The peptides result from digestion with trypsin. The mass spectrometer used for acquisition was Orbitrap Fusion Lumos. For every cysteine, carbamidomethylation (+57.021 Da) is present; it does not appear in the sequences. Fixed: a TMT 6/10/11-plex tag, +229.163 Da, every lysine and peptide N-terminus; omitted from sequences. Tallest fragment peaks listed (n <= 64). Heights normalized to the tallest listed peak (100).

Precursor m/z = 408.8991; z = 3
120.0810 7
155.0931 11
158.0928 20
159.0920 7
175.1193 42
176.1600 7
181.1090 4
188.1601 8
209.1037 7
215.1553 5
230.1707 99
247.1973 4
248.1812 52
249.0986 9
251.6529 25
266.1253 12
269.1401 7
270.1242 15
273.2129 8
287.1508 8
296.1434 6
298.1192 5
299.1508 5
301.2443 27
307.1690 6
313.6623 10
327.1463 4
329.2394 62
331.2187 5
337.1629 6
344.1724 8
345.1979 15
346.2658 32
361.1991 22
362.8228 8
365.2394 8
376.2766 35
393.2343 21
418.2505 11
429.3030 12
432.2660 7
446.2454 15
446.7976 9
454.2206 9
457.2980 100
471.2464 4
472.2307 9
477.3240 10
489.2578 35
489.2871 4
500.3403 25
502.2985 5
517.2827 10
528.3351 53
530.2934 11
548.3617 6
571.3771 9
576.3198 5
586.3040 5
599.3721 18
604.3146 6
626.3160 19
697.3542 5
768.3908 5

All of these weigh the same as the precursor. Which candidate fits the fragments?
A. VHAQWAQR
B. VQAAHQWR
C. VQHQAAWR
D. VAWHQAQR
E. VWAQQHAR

VQAAHQWR (B).

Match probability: 0.99
What each peak is:
158.0928	y(1)-NH3
159.0920	immonium W
175.1193	y(1)
181.1090	internal AH-CO
209.1037	internal AH
230.1707	intact tag
266.1253	internal HQ
301.2443	a(1)
313.6623	y(4)++
329.2394	b(1)
337.1629	internal AHQ
344.1724	y(2)-NH3
361.1991	y(2)
429.3030	a(2)
457.2980	b(2)
471.2464	y(3)-H2O
472.2307	y(3)-NH3
489.2578	y(3)
500.3403	a(3)
528.3351	b(3)
571.3771	a(4)
599.3721	b(4)
626.3160	y(4)
697.3542	y(5)
768.3908	y(6)